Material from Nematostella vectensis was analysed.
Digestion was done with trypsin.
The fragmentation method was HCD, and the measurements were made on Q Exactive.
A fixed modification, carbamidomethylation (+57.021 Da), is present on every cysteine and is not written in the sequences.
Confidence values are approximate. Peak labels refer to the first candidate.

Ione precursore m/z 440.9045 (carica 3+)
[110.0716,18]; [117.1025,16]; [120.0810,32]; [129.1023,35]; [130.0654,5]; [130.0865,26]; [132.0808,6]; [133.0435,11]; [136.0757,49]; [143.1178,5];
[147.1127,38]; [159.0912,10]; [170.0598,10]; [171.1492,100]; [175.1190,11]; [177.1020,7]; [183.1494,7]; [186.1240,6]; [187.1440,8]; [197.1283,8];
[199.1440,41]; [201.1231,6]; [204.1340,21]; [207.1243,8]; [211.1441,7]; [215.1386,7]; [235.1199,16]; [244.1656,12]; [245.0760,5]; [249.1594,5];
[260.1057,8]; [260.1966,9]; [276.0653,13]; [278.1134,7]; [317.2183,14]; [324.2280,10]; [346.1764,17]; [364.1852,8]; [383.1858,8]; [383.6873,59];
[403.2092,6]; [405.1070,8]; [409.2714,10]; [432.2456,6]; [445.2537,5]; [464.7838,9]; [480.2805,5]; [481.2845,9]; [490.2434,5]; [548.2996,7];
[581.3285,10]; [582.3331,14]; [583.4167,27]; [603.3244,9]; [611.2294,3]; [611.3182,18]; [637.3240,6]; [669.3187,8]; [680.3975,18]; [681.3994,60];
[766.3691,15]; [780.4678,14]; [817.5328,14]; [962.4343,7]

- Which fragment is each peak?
  147.11 is y1; 260.20 is y2; 187.14 is y3++; 583.42 is y5; 817.53 is y7; 409.27 is y7++; 611.32 is y10++; 260.11 is b2; 129.10 is y1-H2O; 130.09 is y1-NH3; 464.78 is y8-H2O++; 110.07 is Imm-H; 133.04 is Imm-C(cam)

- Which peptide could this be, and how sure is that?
  VCDEPHPLLIK
ID confidence: secure, 99%
Likely co-fragmented peptide: VVVTYIGK (2+), giving 199.14 is b2; 204.13 is y2; 317.22 is y3; 480.28 is y4; 581.33 is y5; 680.40 is y6